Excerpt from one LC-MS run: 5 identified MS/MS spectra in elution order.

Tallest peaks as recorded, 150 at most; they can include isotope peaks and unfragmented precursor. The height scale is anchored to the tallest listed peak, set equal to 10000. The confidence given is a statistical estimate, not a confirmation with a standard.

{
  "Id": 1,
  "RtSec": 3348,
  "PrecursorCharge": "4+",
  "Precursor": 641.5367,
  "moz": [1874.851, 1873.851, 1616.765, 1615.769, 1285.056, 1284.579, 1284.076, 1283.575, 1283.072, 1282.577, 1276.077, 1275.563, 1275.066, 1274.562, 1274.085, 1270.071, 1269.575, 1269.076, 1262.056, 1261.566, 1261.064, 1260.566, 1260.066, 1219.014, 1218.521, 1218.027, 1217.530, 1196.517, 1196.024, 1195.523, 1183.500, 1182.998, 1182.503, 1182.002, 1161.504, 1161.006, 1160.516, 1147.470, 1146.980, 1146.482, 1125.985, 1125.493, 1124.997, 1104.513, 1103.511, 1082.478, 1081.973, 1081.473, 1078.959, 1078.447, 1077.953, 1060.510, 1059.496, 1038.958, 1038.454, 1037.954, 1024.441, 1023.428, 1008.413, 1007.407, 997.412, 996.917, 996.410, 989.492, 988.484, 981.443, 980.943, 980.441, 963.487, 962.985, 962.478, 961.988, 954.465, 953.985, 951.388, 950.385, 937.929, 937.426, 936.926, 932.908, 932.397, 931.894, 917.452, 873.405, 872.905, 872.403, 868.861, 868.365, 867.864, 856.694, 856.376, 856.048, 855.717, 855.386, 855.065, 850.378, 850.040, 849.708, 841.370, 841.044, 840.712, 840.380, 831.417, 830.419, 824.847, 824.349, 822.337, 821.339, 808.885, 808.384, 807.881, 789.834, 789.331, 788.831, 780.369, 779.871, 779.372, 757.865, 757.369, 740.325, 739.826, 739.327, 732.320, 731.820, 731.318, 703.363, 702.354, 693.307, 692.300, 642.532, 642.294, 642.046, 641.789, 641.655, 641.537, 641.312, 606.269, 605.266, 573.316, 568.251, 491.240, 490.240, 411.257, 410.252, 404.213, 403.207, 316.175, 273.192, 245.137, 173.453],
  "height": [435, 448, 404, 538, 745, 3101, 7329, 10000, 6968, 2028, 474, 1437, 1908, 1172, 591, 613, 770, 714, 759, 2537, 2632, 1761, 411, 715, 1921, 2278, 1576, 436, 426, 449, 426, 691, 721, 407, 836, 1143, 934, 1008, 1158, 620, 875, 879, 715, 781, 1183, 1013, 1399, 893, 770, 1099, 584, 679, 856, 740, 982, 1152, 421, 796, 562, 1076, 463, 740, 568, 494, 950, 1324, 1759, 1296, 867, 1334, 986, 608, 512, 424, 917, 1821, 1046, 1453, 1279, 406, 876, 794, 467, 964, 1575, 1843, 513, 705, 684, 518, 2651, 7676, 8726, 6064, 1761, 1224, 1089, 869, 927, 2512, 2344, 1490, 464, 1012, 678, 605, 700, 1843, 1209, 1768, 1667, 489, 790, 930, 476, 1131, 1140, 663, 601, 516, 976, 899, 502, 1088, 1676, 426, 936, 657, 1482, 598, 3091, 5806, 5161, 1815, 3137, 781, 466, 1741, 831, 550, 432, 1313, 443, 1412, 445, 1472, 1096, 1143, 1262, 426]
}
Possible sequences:
1) AIAHYEQSADYYKGEESNSSANK via the M+1 peak [high]
Order taken from the database: A1-A3, Y11-K13, N22-K23
Peak assignments:
z2: 245.137
c3: 273.192
z3: 316.175
z4: 403.207
z4+H: 404.213
c4: 410.252
c4 M+1: 411.257
z5: 490.240
z5 M+1: 491.240
c5: 573.316
c6: 702.354
c6 M+1: 703.363
c13^2: 779.372
c13^2 M+1: 779.871
c13^2 M+2: 780.369
c14^2: 807.881
c14^2 M+1: 808.384
c14^2 M+2: 808.885
c7: 830.419
c7 M+1: 831.417
c15^2: 872.403
c15^2 M+1: 872.905
c15^2 M+2: 873.405
c8: 917.452
c16^2: 936.926
c16^2 M+1: 937.426
c16^2 M+2: 937.929
c17^2: 980.441
c17^2 M+1: 980.943
c17^2 M+2: 981.443
c9: 988.484
c9 M+1: 989.492
c10: 1103.511
c10 M+1: 1104.513

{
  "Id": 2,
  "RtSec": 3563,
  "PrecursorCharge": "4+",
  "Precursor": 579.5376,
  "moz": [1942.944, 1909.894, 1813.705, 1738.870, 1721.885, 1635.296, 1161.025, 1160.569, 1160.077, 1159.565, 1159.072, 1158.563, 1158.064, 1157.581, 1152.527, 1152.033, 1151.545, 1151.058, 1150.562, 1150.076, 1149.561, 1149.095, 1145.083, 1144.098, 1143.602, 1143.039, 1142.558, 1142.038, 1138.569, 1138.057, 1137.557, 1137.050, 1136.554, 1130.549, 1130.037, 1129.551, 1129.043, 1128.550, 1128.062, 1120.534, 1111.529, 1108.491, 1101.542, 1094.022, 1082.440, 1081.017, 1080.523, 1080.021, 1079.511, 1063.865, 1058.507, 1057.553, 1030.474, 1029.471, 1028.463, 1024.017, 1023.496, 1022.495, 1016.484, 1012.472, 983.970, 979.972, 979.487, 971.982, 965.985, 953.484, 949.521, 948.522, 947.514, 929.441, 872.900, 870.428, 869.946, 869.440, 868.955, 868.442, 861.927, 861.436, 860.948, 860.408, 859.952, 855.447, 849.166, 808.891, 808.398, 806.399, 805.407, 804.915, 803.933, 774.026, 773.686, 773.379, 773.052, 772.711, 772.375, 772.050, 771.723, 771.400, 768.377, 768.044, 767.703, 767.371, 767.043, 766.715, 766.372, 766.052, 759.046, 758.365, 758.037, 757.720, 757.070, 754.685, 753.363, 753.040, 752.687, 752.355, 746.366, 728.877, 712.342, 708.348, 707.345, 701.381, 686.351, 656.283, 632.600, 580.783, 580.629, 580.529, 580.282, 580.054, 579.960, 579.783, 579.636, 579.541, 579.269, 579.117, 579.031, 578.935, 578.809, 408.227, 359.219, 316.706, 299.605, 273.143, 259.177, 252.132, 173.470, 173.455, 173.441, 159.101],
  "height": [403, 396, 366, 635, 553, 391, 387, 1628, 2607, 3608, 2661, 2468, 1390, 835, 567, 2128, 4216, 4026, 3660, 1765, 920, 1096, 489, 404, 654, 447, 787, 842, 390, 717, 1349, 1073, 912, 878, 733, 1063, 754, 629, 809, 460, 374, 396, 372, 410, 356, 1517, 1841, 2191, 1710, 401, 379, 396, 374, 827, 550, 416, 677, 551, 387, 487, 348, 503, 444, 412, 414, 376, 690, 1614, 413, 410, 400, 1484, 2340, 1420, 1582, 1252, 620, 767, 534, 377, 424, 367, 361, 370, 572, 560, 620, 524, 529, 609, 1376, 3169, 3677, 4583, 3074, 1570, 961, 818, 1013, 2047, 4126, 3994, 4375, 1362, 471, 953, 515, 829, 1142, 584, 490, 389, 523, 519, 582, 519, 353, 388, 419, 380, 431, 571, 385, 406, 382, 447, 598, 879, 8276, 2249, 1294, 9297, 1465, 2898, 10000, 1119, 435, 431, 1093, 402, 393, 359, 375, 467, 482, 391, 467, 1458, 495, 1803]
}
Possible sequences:
1) LQEALEDERQARQDEETVR [very high]
Mass error: +2.7 ppm
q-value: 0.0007
Taxon: Mus musculus
Order taken from the database: L1-Q2, E3-A4, D7-E8, Q10-A11, Q13-E16, T17-V18
Peak assignments:
z1: 159.101
c2: 259.177
z3: 359.219
z11^2: 686.351
c6: 701.381
c12^2: 728.877
prec^3: 772.375
prec^3 M+1: 772.711
prec^3 M+2: 773.052
prec^3 M+3: 773.379
z14^2: 872.900
z15^2: 929.441
z8: 1016.484
z17^2: 1029.471
c18^2: 1079.511
c18^2 M+1: 1080.021
c18^2 M+2: 1080.523
c18^2 M+3: 1081.017
c9: 1101.542
prec^2: 1158.064
prec^2 M+1: 1158.563
prec^2 M+2: 1159.072
prec^2 M+3: 1159.565

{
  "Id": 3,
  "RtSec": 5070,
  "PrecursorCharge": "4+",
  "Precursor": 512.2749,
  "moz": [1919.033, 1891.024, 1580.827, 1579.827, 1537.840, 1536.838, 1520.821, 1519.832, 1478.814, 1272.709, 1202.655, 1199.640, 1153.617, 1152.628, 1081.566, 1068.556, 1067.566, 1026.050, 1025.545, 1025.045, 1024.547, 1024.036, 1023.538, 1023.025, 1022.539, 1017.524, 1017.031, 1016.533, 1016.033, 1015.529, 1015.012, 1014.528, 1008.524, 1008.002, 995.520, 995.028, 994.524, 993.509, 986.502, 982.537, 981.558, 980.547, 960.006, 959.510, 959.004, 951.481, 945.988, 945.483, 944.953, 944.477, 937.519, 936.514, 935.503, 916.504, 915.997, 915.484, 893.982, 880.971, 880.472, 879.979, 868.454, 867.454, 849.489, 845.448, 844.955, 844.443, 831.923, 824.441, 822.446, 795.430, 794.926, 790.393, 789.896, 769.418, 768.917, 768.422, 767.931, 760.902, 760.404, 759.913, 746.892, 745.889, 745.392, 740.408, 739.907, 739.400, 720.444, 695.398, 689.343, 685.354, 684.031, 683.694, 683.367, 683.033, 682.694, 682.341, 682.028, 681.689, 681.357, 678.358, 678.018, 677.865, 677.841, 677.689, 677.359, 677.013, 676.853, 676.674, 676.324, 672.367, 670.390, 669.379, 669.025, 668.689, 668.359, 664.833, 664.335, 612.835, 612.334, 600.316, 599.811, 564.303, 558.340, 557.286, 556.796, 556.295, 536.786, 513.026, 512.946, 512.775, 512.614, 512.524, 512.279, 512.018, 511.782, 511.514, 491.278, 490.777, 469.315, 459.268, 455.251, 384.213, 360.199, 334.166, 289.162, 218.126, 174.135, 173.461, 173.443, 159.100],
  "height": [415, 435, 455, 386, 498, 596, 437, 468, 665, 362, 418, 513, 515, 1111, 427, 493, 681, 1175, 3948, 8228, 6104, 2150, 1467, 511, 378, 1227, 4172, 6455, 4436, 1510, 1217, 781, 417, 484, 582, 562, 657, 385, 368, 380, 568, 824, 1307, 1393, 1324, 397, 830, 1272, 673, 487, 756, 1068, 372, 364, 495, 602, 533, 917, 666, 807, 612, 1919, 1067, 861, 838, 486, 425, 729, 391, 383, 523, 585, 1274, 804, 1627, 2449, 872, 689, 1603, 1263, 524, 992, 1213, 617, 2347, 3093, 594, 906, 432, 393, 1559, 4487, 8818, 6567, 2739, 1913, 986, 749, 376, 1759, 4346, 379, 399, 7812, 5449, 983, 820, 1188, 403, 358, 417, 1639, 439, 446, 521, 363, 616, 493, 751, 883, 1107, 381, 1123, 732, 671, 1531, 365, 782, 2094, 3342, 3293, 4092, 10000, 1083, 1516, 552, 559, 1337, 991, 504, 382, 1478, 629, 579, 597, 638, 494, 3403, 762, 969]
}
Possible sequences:
1) QPLLGPPESMREHVVAASK [very high]
Mass error: -1.1 ppm
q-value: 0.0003
Taxon: Mus musculus
Order taken from the database: Q1-L4, G5-P7
Peak assignments:
z2: 218.126
z3: 289.162
z4: 360.199
z5: 459.268
c4: 469.315
z9^2: 490.777
z9^2 M+1: 491.278
prec^4: 512.279
z10^2: 556.295
z10^2 M+1: 556.796
z6: 558.340
z11^2: 599.811
z11^2 M+1: 600.316
c11^2: 612.334
c11^2 M+1: 612.835
z7: 695.398
c7: 720.444
c13^2: 745.392
c13^2 M+1: 745.889
z15^2: 789.896
z15^2 M+1: 790.393
c14^2: 794.926
c14^2 M+1: 795.430
z8: 824.441
c15^2: 844.443
c8: 849.489
c16^2: 879.979
c17^2: 915.484
c9: 936.514
c9 M+1: 937.519
c18^2: 959.004
c18^2 M+1: 959.510
c18^2 M+2: 960.006
z9: 980.547
z9 M+1: 981.558
c10: 1067.566

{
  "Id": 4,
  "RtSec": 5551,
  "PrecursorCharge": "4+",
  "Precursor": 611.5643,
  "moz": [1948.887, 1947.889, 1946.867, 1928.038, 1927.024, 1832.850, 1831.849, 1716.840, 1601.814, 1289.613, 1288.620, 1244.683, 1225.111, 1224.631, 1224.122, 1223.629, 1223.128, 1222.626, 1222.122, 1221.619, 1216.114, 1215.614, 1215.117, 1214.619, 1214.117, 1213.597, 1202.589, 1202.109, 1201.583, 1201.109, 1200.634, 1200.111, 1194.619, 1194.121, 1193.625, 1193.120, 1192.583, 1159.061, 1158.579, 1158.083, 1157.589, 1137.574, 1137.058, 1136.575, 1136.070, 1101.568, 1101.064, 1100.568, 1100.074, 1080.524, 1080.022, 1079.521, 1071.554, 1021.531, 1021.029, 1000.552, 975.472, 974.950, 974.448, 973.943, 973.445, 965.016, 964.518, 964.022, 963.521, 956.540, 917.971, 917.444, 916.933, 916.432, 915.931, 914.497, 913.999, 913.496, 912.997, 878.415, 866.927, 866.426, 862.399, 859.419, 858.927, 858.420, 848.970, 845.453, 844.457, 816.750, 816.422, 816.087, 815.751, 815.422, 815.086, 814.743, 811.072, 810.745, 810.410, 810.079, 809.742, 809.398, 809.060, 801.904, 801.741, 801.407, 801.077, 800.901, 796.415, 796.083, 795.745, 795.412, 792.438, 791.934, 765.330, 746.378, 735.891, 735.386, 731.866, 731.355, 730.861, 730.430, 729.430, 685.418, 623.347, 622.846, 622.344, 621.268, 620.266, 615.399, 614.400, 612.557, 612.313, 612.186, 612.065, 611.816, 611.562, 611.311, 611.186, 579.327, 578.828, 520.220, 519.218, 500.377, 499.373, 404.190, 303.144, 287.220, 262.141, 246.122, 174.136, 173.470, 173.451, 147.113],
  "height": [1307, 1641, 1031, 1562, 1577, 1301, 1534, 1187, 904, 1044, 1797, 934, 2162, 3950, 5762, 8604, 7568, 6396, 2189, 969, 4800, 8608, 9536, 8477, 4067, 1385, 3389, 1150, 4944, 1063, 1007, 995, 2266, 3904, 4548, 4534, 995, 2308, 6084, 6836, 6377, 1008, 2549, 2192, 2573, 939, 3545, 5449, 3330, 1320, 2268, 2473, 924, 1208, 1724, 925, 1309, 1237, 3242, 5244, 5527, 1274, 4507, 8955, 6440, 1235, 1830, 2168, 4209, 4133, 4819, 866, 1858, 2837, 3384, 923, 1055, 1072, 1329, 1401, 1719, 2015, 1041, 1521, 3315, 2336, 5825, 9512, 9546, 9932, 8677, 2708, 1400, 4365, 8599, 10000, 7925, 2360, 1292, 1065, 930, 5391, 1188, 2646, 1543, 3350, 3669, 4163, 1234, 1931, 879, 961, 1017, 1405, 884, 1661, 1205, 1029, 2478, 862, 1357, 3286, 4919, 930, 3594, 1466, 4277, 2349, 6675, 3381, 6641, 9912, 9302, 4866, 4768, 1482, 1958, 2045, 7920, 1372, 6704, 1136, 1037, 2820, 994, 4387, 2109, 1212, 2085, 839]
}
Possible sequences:
1) RLLVDDDRGVSEPLLETDTGDK [very high]
Mass error: +1.8 ppm
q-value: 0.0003
Taxon: Mus musculus
Order taken from the database: L3-V4, G9-V10, E12-P13, L15-E16
Peak assignments:
y1: 147.113
c1: 174.136
z2: 246.122
y2: 262.141
c2: 287.220
z3: 303.144
z4: 404.190
c4: 499.373
c4 M+1: 500.377
z5: 519.218
z5 M+1: 520.220
c10^2: 578.828
c10^2 M+1: 579.327
prec^4: 611.562
prec^4 M+1: 611.816
prec^4 M+2: 612.065
prec^4 M+3: 612.313
c5: 614.400
c5 M+1: 615.399
z6: 620.266
z6 M+1: 621.268
c11^2: 622.344
c11^2 M+1: 622.846
c11^2 M+2: 623.347
c6: 729.430
c6 M+1: 730.430
c13^2: 735.386
c13^2 M+1: 735.891
y7: 765.330
c14^2: 791.934
c14^2 M+1: 792.438
prec^3: 815.086
prec^3 M+1: 815.422
prec^3 M+2: 815.751
prec^3 M+3: 816.087
c7: 844.457
c7 M+1: 845.453
z16^2: 858.420
z16^2 M+1: 858.927
z8: 862.399
y8: 878.415
c16^2: 912.997
c16^2 M+1: 913.496
c16^2 M+2: 913.999
c16^2 M+3: 914.497
z17^2: 915.931
z17^2 M+1: 916.432
z17^2 M+2: 916.933
c17^2: 963.521
c17^2 M+1: 964.022
c17^2 M+2: 964.518
c17^2 M+3: 965.016
z18^2: 973.445
z18^2 M+1: 973.943
z18^2 M+2: 974.448
z18^2 M+3: 974.950
z9: 975.472
c8: 1000.552
c18^2: 1021.029
c18^2 M+1: 1021.531
c19^2: 1071.554
z20^2: 1079.521
z20^2 M+1: 1080.022
z20^2 M+2: 1080.524
c20^2: 1100.074
c20^2 M+1: 1100.568
c20^2 M+2: 1101.064
c20^2 M+3: 1101.568
z21^2: 1136.070
z21^2 M+1: 1136.575
c21^2: 1157.589
c21^2 M+1: 1158.083
c21^2 M+2: 1158.579
z11+H: 1202.589
prec^2: 1222.122
z12: 1288.620
z12+H: 1289.613
z15+H: 1601.814
z16+H: 1716.840

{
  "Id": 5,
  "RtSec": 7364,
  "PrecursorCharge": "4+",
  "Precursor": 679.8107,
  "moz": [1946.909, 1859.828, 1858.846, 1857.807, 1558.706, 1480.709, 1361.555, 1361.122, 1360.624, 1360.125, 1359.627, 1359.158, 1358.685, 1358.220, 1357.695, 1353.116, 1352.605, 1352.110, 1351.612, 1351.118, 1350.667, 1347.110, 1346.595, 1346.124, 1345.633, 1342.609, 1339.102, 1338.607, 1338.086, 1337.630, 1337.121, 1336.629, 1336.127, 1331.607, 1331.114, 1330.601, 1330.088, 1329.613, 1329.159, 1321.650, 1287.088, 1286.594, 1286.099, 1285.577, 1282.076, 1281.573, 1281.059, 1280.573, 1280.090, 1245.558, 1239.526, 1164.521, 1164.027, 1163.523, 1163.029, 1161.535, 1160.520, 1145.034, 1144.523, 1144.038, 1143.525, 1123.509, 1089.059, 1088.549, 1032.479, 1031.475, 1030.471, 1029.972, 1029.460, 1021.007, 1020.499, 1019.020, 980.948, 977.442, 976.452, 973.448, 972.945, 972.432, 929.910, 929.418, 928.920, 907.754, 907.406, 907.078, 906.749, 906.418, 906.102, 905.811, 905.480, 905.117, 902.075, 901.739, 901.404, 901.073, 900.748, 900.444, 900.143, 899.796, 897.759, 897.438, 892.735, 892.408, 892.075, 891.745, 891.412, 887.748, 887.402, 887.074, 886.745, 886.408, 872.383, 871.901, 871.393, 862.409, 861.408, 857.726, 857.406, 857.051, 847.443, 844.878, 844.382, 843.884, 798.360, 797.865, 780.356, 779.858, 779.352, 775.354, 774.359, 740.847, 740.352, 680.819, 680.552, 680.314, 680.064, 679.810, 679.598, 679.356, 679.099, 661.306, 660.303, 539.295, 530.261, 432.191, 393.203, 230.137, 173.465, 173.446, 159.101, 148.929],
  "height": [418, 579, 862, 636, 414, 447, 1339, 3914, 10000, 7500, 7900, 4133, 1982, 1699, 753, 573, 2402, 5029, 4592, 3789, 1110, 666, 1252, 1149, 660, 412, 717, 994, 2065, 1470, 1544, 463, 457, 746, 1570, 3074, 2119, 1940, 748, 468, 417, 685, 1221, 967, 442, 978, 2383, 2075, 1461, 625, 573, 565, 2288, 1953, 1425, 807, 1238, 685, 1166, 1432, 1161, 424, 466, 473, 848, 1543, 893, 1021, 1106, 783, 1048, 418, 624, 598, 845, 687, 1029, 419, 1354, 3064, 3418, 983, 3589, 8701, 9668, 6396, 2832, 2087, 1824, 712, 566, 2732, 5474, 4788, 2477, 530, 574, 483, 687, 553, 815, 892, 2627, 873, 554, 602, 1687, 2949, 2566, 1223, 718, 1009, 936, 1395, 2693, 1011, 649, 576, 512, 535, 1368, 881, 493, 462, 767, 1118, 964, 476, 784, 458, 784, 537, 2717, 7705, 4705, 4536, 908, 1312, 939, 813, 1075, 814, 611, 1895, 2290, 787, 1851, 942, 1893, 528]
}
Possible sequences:
1) MEPGEVNSLGERYDFDSIMHYAR [very high]
Mass error: +2.9 ppm
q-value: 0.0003
Taxon: Mus musculus
Order taken from the database: E2-G4, E5-V6, S8-L9, R12-Y13, I18-M19
Peak assignments:
z1: 159.101
z2: 230.137
z3: 393.203
c4: 432.191
z4: 530.261
c6: 660.303
c6 M+1: 661.306
prec^4: 679.810
prec^4 M+1: 680.064
prec^4 M+2: 680.314
c13^2: 740.352
c7: 774.359
z12^2: 779.352
z12^2 M+1: 779.858
z12^2 M+2: 780.356
c14^2: 797.865
c14^2 M+1: 798.360
z13^2: 843.884
z13^2 M+1: 844.382
z13^2 M+2: 844.878
z22^3: 857.051
z7: 861.408
z7 M+1: 862.409
c15^2: 871.393
c15^2 M+1: 871.901
z14^2: 872.383
c16^2: 928.920
c16^2 M+1: 929.418
c17^2: 972.432
z8: 976.452
z17^2: 1029.460
c10-H: 1030.471
c10: 1031.475
c10 M+1: 1032.479
z9: 1123.509
z19^2: 1143.525
c11: 1160.520
c20^2: 1163.029
c20^2 M+1: 1163.523
c20^2 M+2: 1164.027
c20^2 M+3: 1164.521
c22^2: 1280.090
z12+H: 1558.706

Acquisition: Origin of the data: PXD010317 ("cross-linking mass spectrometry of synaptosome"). The sample was obtained from Mus musculus. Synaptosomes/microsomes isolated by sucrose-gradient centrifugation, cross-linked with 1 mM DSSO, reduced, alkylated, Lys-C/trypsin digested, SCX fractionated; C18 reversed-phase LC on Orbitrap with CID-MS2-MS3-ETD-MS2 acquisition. Sample conditions: run type: fraction series; strain: C57BL/6; material: cerebellum; extract: synaptosome fraction; treatment: DSSO cross-linking; fraction: SCX fraction 18. Digestion of the proteins employed trypsin. Precursors were fragmented using ETD; instrument: LTQ Orbitrap Elite.